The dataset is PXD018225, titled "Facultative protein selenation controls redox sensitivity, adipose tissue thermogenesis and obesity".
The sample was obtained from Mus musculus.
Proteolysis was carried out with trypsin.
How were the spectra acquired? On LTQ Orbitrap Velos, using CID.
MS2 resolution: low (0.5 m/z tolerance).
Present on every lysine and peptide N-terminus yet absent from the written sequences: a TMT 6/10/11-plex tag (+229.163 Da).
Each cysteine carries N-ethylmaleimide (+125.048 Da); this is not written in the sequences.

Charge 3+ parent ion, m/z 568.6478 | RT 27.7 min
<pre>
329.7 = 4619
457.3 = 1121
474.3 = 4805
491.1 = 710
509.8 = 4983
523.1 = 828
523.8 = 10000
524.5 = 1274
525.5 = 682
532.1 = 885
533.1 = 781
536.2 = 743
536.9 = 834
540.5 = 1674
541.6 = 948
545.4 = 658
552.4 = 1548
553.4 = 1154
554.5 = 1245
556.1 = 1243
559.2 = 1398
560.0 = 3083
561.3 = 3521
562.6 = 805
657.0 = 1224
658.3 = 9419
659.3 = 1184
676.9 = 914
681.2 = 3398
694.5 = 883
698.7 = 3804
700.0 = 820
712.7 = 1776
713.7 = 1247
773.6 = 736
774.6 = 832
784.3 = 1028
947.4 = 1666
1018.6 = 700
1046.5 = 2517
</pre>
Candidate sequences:
1. RGGVSGFGVPPASMR, probability 0.90
Modified residues: only the fixed ones
Error: +4.4 ppm
Matched intensity: 54%
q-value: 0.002
Protein match: Derlin-1 (Derl1, Q99J56)
Protein positions: 214-228
Organism: Mus musculus
Measured neutral mass: 1702.922 Da
Order taken from the database: R1-S5, G6-G8, P11-S13, M14-R15
Interpreted peaks:
- y5, 561.3
- y6, 658.3
- y6^2, 329.7
- y10, 1018.6
- y10^2, 509.8
- b8, 947.4
- b8^2, 474.3
- b9, 1046.5
- b9^2, 523.8
- b13^2, 700.0
- y6 13C, 659.3